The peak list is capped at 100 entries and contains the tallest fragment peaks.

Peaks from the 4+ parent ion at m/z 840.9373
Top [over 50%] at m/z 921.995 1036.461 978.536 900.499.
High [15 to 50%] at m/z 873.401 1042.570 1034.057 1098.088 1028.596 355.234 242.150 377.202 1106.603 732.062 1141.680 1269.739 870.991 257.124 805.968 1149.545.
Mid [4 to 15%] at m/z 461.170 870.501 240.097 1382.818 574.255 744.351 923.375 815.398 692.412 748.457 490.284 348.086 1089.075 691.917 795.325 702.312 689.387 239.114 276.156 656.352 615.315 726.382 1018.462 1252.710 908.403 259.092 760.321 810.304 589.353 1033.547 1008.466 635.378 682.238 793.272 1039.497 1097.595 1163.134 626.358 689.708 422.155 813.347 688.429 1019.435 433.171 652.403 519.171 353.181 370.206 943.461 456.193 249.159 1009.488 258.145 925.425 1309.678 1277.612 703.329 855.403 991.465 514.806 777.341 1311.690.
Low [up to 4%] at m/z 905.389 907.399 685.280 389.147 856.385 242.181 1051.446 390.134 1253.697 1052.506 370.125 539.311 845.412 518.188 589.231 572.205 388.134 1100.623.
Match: ILQMEEEYIQQLCEDIIQLKPDVVITEK (0.99)
Modified residues: none | Chemical formula: C149H246N34O49S2 | Error: -1.3 ppm | Matched intensity: 73% | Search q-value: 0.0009 | Taxon: Cricetulus griseus | Observed mass: 3359.720 Da
Identified fragments:
y16^2	921.995
b8	1036.461
y17^2	978.536
y8	900.499
b7	873.401
y18^2	1042.570
y18-NH3^2	1034.057
y19-NH3^2	1098.088
y9	1028.596
b3	355.234
int LQ	242.150
y3	377.202
y19^2	1106.603
y10	1141.680
y11	1269.739
int QQ	257.124
y14^2	805.968
b9	1149.545
int LCED	461.170
y15^2	870.501
y12	1382.818
b6	744.351
y13^2	748.457
y4	490.284
int CED	348.086
y12^2	691.917
y2	276.156
b5	615.315
b8-H2O	1018.462
y11-NH3	1252.710
int EE	259.092
y5	589.353
y18-H2O^2	1033.547
a8	1008.466
y11^2	635.378
y19-H2O^2	1097.595
y20^2	1163.134
y11-H2O^2	626.358
int EEY	422.155
y6	688.429
b8-NH3	1019.435
int MEEE	519.171
int IQQ	370.206
y2-H2O	258.145
b10	1277.612
b7-H2O	855.403
y9^2	514.806
int QME	389.147
b7-NH3	856.385
int MEE	390.134
int EEE-H2O	370.125
int QMEE	518.188
int EEE	388.134

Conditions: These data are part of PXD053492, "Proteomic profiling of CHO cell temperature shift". The sample material stems from Cricetulus griseus. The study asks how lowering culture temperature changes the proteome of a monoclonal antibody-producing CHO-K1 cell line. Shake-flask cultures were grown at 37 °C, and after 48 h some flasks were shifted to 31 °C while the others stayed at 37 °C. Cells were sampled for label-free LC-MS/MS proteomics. Recorded for this sample: strain: CHO-K1 (monoclonal antibody producing); material: cells; medium: SFM-II; treatment: 37 °C (no shift). Cleaved with trypsin. Fragmentation by HCD; spectra measured on Orbitrap Eclipse.